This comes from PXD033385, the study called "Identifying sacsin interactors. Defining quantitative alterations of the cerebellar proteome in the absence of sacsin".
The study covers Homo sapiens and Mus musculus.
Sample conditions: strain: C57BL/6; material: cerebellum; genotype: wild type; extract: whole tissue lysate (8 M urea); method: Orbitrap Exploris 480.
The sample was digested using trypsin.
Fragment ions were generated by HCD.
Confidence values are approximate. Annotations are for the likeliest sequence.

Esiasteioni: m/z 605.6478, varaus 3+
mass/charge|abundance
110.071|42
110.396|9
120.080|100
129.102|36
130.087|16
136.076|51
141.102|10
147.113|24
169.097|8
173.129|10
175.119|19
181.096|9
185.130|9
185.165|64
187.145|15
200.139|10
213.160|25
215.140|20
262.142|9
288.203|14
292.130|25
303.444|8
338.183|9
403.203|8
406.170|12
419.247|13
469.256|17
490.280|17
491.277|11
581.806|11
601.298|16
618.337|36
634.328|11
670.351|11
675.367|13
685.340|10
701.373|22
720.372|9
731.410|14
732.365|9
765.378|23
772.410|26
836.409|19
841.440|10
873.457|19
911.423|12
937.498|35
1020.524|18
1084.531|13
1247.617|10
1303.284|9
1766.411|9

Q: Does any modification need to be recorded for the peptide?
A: Yes, this peptide has oxidation on M10.

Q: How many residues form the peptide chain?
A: 15 amino acid residues.

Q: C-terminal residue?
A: The residue is arginine (R).

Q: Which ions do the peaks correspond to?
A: [(120.080, "imm F"), (136.076, "imm Y"), (175.119, "y1"), (185.165, "a2"), (213.160, "b2"), (288.203, "y2"), (292.130, "internal YQ"), (406.170, "internal YQN"), (419.247, "y3"), (490.280, "y4"), (601.298, "b5-NH3"), (618.337, "y5"), (701.373, "y6-CH4SO"), (720.372, "y12^2"), (731.410, "b6"), (765.378, "y6"), (772.410, "y7-CH4SO"), (836.409, "y7"), (873.457, "y8-CH4SO"), (1084.531, "y9")]

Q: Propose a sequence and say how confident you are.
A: LVYQNIFTAM(+15.99)QAMIR
How sure: very strong, 99%
Other candidates: none found

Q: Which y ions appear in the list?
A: y1, y2, y3, y4, y5, y6, y7, y9 and y12.

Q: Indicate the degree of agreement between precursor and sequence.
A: The calculated m/z is 605.6479, so the error is -0.2 ppm.

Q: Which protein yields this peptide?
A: Guanine nucleotide-binding protein subunit alpha-11 (GNA11, P29992, Homo sapiens), residues 78 to 92; the same sequence is also encoded elsewhere (other genes: 4).